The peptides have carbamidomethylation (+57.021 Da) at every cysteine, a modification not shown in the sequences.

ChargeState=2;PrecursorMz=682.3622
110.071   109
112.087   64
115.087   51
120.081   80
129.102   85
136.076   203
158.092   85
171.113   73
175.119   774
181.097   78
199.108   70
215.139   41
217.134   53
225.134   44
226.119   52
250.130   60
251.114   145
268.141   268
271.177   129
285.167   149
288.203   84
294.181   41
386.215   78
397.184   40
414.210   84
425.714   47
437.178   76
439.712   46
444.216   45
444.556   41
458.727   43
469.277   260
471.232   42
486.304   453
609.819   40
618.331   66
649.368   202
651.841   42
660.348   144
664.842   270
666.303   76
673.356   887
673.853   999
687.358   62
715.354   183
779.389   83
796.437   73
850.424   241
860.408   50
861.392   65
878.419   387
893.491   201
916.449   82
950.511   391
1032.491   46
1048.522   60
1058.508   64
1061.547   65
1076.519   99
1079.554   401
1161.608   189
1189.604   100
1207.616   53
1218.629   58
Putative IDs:
  QREGPFYPTLR	confident
Modifications: none | Calculated mass: 1362.7044 Da | Explained intensity: 83% | Cleavages seen: 9 of 10 | Protein match: Malignant T-cell-amplified sequence 1 (MCTS1, Q9ULC4) | Location: 73-83 | Taxon: Homo sapiens | Measured neutral mass: 1362.710 Da | Residues the ladder does not order: P8-T9
Fragment matches:
- 112.087: imm(R-NH3)
- 120.081: imm(F)
- 136.076: imm(Y)
- 158.092: y1-NH3
- 171.113: int. PT-CO
- 175.119: y1
- 181.097: int. PT-H2O
- 199.108: int. PT
- 215.139: int. TL
- 268.141: b2-NH3
- 271.177: y2-NH3
- 285.167: b2
- 288.203: y2
- 386.215: a3
- 397.184: b3-NH3
- 414.210: b3
- 439.712: b7++
- 469.277: y4-NH3
- 471.232: b4
- 486.304: y4
- 609.819: y10-NH3++
- 618.331: y10++
- 649.368: y5
- 673.356: precursor-H2O++
- 673.853: precursor-NH3++
- 687.358: a6
- 715.354: b6
- 796.437: y6
- 850.424: a7
- 860.408: b7-H2O
- 861.392: b7-NH3
- 878.419: b7
- 893.491: y7
- 950.511: y8
- 1048.522: a9
- 1058.508: b9-H2O
- 1061.547: y9-H2O
- 1076.519: b9
- 1079.554: y9
- 1161.608: a10
- 1189.604: b10
- 1218.629: y10-NH3

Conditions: Material from Homo sapiens was analysed. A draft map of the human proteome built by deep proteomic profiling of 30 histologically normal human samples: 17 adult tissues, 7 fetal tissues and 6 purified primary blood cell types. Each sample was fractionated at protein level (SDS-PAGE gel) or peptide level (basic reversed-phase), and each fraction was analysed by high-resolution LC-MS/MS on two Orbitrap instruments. Proteolytic enzyme: trypsin. Fragmentation was done with HCD.